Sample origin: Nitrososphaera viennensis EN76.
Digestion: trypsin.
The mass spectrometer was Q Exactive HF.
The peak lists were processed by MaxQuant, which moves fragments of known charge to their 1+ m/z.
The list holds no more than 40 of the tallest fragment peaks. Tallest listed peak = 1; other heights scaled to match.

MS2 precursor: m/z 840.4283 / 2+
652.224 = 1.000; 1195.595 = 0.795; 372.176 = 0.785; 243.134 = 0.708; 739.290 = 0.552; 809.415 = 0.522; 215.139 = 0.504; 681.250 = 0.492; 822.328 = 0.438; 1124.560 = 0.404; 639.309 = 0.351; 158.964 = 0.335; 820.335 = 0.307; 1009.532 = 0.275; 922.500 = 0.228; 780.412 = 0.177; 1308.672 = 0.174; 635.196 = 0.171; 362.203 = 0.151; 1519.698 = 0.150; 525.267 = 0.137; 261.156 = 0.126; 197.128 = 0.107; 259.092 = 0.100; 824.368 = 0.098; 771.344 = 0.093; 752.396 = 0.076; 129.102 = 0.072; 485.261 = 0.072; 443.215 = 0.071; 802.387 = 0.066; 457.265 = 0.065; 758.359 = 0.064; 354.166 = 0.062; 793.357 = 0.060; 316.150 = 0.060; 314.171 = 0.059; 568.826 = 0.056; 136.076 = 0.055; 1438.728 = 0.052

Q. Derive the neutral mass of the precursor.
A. First m/z − 1.00728, then × 2: 1678.842 Da.

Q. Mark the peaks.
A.
1195.595 y11
372.176 b3
243.134 b2
809.415 y7
215.139 a2
1124.560 y10
639.309 y5
1009.532 y9
922.500 y8
1308.672 y12
362.203 y3
525.267 y4
261.156 y2
259.092 int EE
752.396 y6
129.102 y1-H2O
485.261 b4
443.215 int EEIA
457.265 a4
758.359 b7
354.166 b3-H2O
316.150 int DSL
314.171 int EIA
136.076 imm. Y

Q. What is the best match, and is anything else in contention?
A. LEEIADSLGINYTNK, 99%

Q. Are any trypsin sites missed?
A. Missed sites: 0.

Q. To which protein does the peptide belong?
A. TatA subunit of twin-arginine targeting system (tatA2, A0A060HRH2), residues 77 to 91.

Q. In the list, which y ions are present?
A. y2, y3, y4, y5, y6, y7, y8, y9, y10, y11 and y12.